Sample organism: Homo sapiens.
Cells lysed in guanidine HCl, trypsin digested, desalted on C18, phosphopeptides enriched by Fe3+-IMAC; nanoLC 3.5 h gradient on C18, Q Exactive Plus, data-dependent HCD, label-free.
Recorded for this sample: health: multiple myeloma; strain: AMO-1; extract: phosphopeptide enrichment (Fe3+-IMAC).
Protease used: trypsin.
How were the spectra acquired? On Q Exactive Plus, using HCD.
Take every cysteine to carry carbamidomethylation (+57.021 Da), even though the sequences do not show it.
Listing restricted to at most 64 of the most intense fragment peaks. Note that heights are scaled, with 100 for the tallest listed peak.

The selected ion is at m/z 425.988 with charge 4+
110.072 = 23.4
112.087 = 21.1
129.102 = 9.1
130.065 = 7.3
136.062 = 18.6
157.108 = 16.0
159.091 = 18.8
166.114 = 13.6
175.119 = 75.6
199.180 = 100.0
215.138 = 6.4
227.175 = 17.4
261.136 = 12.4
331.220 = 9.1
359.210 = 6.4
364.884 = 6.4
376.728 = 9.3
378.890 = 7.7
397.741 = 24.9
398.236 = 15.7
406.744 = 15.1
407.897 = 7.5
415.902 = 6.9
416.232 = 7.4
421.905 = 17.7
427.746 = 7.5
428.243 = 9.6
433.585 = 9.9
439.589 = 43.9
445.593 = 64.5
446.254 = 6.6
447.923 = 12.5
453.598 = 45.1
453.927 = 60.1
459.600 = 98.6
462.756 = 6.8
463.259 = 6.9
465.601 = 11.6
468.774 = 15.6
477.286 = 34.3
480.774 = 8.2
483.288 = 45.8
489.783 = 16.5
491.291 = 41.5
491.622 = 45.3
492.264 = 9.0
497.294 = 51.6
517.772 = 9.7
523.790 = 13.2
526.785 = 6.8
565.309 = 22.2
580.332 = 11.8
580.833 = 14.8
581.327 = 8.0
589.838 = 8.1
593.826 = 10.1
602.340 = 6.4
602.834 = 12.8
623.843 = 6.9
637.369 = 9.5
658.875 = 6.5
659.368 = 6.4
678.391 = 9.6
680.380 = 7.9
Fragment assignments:
* 175.119 = y1 +R
* 331.220 = y2 +R
* 166.114 = y2^2
* 446.254 = y3 +D
* 602.340 = y4 +R
* 406.744 = y6^2 +PI
* 492.264 = y11^3
* 227.175 = b2 +LL
* 157.108 = y1-H2O
* 428.243 = y3-H2O
* 397.741 = y6-H2O^2
* 398.236 = y6-NH3^2
* 489.783 = y8-H3PO4^2
* 199.180 = a2
* 112.087 = immonium R-NH3
Call: LLLERPS(+79.97)PIRDRR, 99%
PTMs: phosphorylation on S7
Formula: C70H126N25O22P
Monoisotopic mass: 1699.9247 Da
Matched intensity: 28%
Backbone bonds with an ion: 6 of 12
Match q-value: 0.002
Source protein: RNA-binding protein 15 (RBM15, Q96T37)
Protein positions: 694-706
Measured neutral mass: 1699.923 Da
Order not shown by the fragments: L3-S7, P8-I9